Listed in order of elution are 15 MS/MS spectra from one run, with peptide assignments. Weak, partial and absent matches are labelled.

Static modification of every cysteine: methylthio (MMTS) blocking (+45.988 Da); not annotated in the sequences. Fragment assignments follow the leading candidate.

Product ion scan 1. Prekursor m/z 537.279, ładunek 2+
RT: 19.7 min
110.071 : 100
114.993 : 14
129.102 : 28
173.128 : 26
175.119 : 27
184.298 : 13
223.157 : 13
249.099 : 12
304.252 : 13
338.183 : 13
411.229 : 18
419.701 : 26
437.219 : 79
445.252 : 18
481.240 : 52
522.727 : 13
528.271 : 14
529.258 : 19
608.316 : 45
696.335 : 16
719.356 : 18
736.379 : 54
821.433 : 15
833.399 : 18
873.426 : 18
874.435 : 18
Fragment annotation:
y1 175.119
y4 445.252
y5 608.316
y6 736.379
y7 873.426
y7(2+) 437.219
b3 338.183
y6-17 719.356
a2 173.128
p-18(2+) 528.271
imm(H) 110.071
y7+i 874.435
Peptide call: SLHQYAAQR (0.90)
Modified residues: none
Source protein: Dymeclin (Dym, B4F766)
Residues: 481-489
Residues the ladder does not order: S1-L2, A6-Q8

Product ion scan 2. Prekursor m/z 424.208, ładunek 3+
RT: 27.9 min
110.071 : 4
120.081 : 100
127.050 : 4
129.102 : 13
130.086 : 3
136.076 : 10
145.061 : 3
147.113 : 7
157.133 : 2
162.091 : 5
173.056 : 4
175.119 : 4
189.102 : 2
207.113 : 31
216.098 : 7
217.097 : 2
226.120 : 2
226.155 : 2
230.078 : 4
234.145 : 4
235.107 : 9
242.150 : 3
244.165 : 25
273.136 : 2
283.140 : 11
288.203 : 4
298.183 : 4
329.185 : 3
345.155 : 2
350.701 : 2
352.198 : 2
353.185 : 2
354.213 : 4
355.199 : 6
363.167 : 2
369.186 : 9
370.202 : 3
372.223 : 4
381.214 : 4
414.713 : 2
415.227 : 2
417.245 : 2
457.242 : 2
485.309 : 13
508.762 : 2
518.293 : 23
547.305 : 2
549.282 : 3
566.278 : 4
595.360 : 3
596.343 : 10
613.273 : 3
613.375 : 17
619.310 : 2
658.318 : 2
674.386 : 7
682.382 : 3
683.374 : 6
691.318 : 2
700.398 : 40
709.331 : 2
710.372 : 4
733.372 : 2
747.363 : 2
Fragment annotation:
y1 147.113
y2 234.145
y3 381.214
y6 658.318
y1-18 129.102
y1-17 130.086
b3-18 369.186
b7-18 709.331
imm(F) 120.081
imm(Y) 136.076
Peptide call: ETRPEGGYFSK (0.90)
Modified residues: none
Residues the ladder does not order: E1-E5, G6-Y8
Probably co-isolated: GDGVTEIR (2+, m/z 423.72): b2 173.056, y1 175.119, b3 230.078, y2 288.203, y3 417.245, y4 518.293, y6 674.386

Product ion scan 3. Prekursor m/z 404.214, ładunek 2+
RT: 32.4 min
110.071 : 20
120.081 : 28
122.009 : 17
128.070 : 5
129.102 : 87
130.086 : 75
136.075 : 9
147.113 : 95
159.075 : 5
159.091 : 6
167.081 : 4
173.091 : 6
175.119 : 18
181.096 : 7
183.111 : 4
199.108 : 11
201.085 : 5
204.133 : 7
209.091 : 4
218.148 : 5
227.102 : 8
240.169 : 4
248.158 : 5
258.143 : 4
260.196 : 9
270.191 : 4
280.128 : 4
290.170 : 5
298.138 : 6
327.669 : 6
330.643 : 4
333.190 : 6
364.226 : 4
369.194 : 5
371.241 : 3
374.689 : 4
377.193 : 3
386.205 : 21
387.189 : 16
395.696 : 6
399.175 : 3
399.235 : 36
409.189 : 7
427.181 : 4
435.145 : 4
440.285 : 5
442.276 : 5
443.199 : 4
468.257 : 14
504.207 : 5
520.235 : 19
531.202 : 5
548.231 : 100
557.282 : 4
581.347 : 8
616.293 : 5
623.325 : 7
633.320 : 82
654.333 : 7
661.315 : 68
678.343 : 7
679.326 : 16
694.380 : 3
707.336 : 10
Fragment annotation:
y1 147.113
y2 260.196
y3 409.189
y6 679.326
b4 399.235
b5 548.231
b6 661.315
y1-18 129.102
y1-17 130.086
b2-17 183.111
b5-17 531.202
a4 371.241
a5 520.235
a6 633.320
p-17(2+) 395.696
Peptide call: KAAQCLK (0.40)

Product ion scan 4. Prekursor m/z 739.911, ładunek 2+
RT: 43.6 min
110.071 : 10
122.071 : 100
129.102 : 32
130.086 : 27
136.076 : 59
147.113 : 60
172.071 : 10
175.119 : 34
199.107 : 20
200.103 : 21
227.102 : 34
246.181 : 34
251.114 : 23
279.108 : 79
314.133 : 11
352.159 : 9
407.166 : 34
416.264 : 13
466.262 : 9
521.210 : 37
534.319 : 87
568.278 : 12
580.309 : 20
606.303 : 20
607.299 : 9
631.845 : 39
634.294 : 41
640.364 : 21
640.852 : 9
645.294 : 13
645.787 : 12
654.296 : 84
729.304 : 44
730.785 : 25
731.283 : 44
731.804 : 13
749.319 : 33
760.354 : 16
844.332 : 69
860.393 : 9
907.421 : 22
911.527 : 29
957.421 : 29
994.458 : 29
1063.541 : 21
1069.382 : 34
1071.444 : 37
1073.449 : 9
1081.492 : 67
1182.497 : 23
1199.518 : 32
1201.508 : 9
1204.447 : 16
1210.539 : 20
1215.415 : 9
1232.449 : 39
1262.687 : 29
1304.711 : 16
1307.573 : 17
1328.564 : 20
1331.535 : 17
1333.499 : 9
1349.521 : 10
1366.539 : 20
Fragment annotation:
y1 175.119
y3 416.264
y8 911.527
y9(2+) 534.319
y11(2+) 640.364
b2 200.103
b5 568.278
b10 1063.541
b12 1304.711
y11-17 1262.687
y11-17(2+) 631.845
Peptide call: AQPDRPVGLEQLR (0.90)
Modified residues: none
Source protein: Acireductone dioxygenase (Adi1, Q562C9)
Residues: 20-32
Residues the ladder does not order: A1-Q2, P3-D4, P6-E10, Q11-L12
Probably co-isolated: GNPESSFNDENLR (2+, m/z 739.83): b2 172.071, y6 760.354, y7 907.421, y8 994.458, y9 1081.492, y10 1210.539

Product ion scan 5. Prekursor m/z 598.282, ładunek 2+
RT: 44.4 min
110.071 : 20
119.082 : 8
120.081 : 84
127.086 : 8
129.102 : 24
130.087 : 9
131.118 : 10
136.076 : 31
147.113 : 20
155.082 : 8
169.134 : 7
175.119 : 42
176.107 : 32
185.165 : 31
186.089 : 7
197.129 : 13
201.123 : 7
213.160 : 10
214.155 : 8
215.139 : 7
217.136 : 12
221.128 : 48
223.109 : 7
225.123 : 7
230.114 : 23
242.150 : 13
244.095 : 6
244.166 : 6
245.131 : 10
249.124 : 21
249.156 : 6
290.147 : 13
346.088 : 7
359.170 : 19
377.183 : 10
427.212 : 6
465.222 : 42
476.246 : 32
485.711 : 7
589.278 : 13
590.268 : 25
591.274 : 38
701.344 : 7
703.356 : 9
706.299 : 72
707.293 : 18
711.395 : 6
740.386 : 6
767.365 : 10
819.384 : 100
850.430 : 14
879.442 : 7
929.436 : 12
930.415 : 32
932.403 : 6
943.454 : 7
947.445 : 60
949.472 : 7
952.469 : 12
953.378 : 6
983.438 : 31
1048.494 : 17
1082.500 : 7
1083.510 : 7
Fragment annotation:
y1 175.119
y2 290.147
y4 476.246
y5 591.274
y6 706.299
y7 819.384
y8 947.445
y9 1048.494
b2 249.124
b3 377.183
y8-18 929.436
y8-17 930.415
y8-18(2+) 465.222
b3-18 359.170
a2 221.128
p-18(2+) 589.278
int. QL-28 214.155
int. TQ 230.114
int. QL 242.150
imm(F) 120.081
Peptide call: FTQLDDSVDR (0.99)
Modified residues: none
Source protein: Nitric oxide synthase-interacting protein (Nosip, A0A8I5ZL30)
Residues: 229-238
Residues the ladder does not order: S7-V8

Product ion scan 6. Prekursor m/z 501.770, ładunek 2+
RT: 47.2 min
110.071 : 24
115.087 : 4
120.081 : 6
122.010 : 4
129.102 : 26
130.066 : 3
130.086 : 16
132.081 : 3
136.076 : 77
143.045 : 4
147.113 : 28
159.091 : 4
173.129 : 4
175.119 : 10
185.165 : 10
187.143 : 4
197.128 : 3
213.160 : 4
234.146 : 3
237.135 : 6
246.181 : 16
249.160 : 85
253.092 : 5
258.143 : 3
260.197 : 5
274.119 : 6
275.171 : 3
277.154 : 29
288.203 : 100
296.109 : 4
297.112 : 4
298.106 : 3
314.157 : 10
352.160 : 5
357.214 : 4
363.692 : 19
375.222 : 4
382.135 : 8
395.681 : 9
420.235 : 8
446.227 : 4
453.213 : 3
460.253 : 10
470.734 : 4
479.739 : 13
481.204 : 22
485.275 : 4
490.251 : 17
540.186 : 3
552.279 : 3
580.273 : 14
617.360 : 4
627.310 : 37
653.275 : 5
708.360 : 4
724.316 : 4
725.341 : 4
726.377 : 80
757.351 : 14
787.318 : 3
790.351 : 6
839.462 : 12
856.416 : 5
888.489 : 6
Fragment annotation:
y1 175.119
y4 490.251
y5 627.310
y5(2+) 314.157
y6 726.377
y6(2+) 363.692
y7 839.462
y7(2+) 420.235
b2 277.154
y6-18 708.360
a2 249.160
int. LV-28 185.165
int. LV 213.160
int. VH 237.135
imm(H) 110.071
imm(Y) 136.076
Peptide call: YLVHSPMR (0.50)

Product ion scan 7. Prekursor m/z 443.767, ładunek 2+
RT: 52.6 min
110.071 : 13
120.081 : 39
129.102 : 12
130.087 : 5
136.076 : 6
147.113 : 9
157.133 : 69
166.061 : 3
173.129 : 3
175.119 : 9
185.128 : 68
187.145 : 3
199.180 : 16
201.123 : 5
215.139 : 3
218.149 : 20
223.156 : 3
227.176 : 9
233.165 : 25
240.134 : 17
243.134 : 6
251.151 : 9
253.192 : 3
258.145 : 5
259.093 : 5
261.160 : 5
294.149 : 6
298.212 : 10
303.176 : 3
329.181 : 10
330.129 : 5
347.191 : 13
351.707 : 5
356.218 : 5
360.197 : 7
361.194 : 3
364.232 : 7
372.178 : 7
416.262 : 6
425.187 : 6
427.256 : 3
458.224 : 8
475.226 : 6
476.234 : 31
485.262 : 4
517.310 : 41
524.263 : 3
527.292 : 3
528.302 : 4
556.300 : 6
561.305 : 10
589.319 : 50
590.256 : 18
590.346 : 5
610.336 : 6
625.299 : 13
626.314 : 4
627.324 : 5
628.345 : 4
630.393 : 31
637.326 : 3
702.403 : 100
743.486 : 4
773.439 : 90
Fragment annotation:
y1 147.113
y2 218.149
y3 347.191
y4 476.234
y5 589.319
y6 702.403
y6(2+) 351.707
y7 773.439
b2 185.128
b3 298.212
y1-18 129.102
y1-17 130.087
y2-17 201.123
y3-18 329.181
y4-18 458.224
a2 157.133
int. LL-28 199.180
int. LE-28 215.139
int. LL 227.176
int. LE 243.134
int. EE 259.093
int. EEA 330.129
int. LLE 356.218
int. LEE 372.178
int. ALLE 427.256
int. LLEE 485.262
Peptide call: IALLEEAK (0.95)
Modified residues: none
Residues the ladder does not order: none

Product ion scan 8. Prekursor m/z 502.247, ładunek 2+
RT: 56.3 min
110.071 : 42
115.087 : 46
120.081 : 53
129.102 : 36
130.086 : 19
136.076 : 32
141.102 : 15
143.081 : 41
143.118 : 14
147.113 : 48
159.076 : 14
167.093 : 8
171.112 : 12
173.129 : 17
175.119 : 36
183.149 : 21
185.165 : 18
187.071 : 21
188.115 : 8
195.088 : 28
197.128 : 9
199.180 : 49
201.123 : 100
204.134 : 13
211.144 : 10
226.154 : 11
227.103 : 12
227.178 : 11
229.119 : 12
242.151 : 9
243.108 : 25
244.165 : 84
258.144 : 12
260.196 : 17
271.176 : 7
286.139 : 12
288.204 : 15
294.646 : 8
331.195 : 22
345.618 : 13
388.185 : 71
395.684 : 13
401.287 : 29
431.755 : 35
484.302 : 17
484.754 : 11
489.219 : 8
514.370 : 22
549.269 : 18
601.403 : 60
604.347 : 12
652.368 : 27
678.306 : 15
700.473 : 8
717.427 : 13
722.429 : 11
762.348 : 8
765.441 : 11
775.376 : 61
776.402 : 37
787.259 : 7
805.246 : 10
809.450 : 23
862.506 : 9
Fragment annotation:
y1 147.113
y4 549.269
y5 678.306
y6(2+) 388.185
b2 229.119
y1-18 129.102
y1-17 130.086
y2-18 258.144
a2 201.123
Peptide call: DLPEWSEK (0.65)

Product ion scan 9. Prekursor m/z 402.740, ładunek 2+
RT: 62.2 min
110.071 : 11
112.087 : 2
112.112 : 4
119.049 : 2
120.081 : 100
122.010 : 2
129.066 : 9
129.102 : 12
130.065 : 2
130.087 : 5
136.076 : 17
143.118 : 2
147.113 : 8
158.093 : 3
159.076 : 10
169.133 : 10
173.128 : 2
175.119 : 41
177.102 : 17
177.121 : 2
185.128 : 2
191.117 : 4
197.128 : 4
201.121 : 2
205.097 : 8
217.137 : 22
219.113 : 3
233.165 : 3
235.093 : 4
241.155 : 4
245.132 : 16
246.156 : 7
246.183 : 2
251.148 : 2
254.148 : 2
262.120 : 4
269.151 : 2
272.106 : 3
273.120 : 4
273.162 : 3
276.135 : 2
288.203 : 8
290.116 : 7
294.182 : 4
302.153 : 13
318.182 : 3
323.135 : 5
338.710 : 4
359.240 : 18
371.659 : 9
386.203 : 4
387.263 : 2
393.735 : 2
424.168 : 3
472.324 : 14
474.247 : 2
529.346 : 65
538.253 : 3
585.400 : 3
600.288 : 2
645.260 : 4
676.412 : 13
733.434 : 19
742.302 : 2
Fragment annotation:
y1 175.119
y2 246.156
y3 359.240
y4 472.324
y5 529.346
y6 676.412
y6(2+) 338.710
y7 733.434
b2 129.066
b3 276.135
y1-17 158.093
p-18(2+) 393.735
int. GF-28 177.102
int. LA 185.128
int. GF 205.097
int. GFG 262.120
int. FGL 318.182
imm(R-17) 112.087
imm(F) 120.081
Peptide call: AGFGLLAR (0.98)
Modified residues: none
Residues the ladder does not order: none

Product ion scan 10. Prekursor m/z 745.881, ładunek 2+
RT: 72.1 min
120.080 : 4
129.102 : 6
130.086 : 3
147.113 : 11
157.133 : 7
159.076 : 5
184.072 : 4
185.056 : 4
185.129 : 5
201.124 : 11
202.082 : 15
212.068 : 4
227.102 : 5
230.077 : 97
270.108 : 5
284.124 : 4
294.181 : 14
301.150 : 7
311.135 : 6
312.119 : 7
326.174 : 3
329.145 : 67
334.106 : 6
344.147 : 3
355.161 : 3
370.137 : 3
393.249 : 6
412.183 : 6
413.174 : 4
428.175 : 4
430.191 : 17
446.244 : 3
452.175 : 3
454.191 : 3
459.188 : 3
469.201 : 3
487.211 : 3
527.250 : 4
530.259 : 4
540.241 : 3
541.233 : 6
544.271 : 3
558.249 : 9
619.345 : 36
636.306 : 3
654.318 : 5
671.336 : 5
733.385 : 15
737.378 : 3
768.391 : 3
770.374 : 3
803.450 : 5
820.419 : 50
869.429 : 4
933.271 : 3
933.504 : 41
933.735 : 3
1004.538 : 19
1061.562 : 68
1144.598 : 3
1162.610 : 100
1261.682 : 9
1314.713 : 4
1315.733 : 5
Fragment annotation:
y1 147.113
y2 294.181
y3 393.249
y5 619.345
y6 733.385
y7 820.419
y8 933.504
y9 1004.538
y10 1061.562
y11 1162.610
y12 1261.682
b2 230.077
b3 329.145
b4 430.191
b5 487.211
b6 558.249
b7 671.336
y1-18 129.102
y1-17 130.086
y11-18 1144.598
b2-18 212.068
b3-18 311.135
b3-17 312.119
b4-18 412.183
b5-18 469.201
b6-18 540.241
a2 202.082
a3 301.150
a6 530.259
int. AL-28 157.133
int. TG 159.076
int. AL 185.129
int. VT 201.124
int. PE 227.102
int. SNPE 428.175
imm(F) 120.080
Peptide call: NDVTGALSNPEVFK (0.99)
Modified residues: none
Source protein: Ribosyldihydronicotinamide dehydrogenase [quinone] (Nqo2, Q6AY80)
Residues: 54-67
Residues the ladder does not order: N1-D2, P10-E11

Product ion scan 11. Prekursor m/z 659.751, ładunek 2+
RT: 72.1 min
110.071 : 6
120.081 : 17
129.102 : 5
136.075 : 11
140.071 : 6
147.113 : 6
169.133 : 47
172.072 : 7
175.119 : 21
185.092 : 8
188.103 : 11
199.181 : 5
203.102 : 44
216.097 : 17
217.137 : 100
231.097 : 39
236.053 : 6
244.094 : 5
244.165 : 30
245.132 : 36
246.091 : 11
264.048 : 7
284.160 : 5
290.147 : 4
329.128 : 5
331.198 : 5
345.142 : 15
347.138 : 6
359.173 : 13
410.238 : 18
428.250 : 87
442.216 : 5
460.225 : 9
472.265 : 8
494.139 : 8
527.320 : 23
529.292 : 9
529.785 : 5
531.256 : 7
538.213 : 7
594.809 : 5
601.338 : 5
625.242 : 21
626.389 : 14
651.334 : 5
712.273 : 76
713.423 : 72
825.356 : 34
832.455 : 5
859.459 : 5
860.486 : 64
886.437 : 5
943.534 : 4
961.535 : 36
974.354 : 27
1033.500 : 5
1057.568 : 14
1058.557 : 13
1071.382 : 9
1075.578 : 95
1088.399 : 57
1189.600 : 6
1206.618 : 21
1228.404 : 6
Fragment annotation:
y1 175.119
y2 290.147
y4 538.213
y5 625.242
y6 712.273
y7 825.356
y8 974.354
y9 1088.399
b2 231.097
b3 345.142
b4 494.139
y9-17 1071.382
a2 203.102
Peptide call: TENCLSSCVDR (0.99)
Modified residues: only the fixed ones
Source protein: Mitochondrial import inner membrane translocase subunit Tim8 B (Timm8b, P62078)
Residues: 52-62
Residues the ladder does not order: T1-E2, C8-V9
Probably co-isolated: IMNTFSVVPSPK (2+, m/z 660.36): y1 147.113, y2 244.165, b2 245.132, y3 331.198, b3 359.173, y4 428.250, b4 460.225, y5 527.320, y6 626.389, y7 713.423, y8 860.486, y9 961.535, y10 1075.578, y11 1206.618

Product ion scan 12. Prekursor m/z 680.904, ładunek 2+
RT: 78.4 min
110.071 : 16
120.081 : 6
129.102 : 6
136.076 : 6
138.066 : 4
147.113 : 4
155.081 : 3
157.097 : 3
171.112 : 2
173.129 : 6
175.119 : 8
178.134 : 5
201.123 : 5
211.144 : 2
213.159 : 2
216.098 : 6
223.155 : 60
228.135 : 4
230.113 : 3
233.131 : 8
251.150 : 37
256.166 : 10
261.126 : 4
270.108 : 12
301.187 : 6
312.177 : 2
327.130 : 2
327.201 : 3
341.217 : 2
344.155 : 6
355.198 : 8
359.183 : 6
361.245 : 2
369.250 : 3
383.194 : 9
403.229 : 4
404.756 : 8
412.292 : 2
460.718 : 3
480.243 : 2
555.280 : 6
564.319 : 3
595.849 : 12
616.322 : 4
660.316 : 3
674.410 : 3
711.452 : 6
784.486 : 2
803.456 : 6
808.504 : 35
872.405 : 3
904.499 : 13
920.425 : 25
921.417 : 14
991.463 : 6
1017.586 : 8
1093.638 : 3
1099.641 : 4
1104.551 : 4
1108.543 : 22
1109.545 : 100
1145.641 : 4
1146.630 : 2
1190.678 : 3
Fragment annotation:
y1 175.119
y6 711.452
y7 808.504
y7(2+) 404.756
y10 1093.638
y11 1190.678
y11(2+) 595.849
b2 171.112
Peptide call: VAPGDLPPLVVQR (0.50)

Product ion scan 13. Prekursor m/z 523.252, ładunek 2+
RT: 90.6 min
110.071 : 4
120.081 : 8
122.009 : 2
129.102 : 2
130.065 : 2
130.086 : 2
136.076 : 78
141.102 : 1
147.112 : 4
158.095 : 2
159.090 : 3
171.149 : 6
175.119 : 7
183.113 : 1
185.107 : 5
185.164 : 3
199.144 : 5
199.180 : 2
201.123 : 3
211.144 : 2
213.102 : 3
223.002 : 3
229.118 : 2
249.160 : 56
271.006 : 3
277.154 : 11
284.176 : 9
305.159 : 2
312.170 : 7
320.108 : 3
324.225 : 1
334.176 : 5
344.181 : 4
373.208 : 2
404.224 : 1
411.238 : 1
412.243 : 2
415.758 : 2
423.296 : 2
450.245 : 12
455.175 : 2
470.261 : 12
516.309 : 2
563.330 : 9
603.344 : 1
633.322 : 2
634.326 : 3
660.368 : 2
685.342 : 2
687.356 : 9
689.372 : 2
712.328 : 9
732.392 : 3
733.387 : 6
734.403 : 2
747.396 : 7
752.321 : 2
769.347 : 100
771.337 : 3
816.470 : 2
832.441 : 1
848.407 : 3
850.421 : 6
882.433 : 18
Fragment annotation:
y1 175.119
y4 450.245
y5 563.330
y6 712.328
y7 769.347
y8 882.433
b2 277.154
b3 334.176
y1-17 158.095
y2-17 305.159
y7-17 752.321
a2 249.160
int. LGC 320.108
imm(F) 120.081
imm(Y) 136.076
Peptide call: YLGCLGAFR (0.99)
Modified residues: only the fixed ones
Source protein: Vitamin K-dependent protein S (Pros1, P53813)
Residues: 85-93
Residues the ladder does not order: G6-F8

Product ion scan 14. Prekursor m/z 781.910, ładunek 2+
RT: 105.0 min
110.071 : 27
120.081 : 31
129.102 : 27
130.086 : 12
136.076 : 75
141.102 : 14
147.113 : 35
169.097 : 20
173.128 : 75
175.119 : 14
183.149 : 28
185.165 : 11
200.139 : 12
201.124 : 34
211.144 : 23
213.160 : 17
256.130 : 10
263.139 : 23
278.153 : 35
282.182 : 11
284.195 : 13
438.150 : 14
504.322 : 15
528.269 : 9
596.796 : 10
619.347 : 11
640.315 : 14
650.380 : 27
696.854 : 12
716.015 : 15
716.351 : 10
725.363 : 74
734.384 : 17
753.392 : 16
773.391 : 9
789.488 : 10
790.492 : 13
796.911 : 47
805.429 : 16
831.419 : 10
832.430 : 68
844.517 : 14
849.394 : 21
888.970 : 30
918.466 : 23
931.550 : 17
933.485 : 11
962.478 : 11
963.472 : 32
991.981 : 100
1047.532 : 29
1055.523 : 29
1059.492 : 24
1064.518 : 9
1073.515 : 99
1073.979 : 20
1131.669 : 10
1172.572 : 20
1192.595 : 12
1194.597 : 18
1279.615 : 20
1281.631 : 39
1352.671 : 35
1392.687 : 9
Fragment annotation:
y1 147.113
y2 278.153
y4 504.322
y5 619.347
y6 805.429
y7 933.485
y8 1047.532
y9 1194.597
y10 1281.631
y11 1352.671
y12(2+) 725.363
b2 211.144
b3 282.182
b9 1059.492
b10 1172.572
y1-18 129.102
y1-17 130.086
a2 183.149
p-17(2+) 773.391
int. PAS 256.130
imm(F) 120.081
Peptide call: LPASFNQWDLIMK (0.99)
Modified residues: none
Source protein: NXPE family member 4 (Nxpe4, Q5XI89)
Residues: 38-50
Residues the ladder does not order: none

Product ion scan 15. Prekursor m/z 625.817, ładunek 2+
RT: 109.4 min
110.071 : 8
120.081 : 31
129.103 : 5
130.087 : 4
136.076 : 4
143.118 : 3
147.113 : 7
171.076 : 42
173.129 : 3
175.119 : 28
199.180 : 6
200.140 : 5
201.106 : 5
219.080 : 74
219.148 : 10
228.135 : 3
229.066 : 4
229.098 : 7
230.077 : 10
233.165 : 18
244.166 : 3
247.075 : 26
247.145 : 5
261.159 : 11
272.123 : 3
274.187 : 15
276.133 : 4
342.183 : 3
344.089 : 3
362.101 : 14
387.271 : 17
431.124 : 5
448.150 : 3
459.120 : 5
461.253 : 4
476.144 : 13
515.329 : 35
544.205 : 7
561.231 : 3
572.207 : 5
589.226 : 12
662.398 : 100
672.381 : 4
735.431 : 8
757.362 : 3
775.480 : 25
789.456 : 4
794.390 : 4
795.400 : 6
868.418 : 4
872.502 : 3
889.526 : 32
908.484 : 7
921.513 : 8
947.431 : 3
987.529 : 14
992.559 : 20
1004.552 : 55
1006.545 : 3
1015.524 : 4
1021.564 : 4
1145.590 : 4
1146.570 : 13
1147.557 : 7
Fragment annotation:
y1 175.119
y2 274.187
y3 387.271
y4 515.329
y5 662.398
y6 775.480
y7 889.526
y8 1004.552
b2 247.075
b3 362.101
b4 476.144
b5 589.226
y7-17 872.502
y8-17 987.529
b2-18 229.066
b3-18 344.089
b4-17 459.120
b5-17 572.207
a2 219.080
a4 448.150
a5 561.231
int. NL-28 200.140
int. NL 228.135
int. DN 230.077
int. LF-28 233.165
int. LF 261.159
int. FQ 276.133
imm(F) 120.081
Peptide call: DMDNLFQLVR (0.99)
Modified residues: none
Residues the ladder does not order: D1-M2

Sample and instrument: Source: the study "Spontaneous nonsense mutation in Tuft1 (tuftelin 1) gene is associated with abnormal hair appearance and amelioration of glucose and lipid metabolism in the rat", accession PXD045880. Species: Rattus norvegicus. The sample: strain: BXH6 recombinant inbred; material: liver; genotype: Tuft1 nonsense mutant. Cleavage enzyme: trypsin. The instrument was Orbitrap Exploris 480, and the fragmentation method was HCD.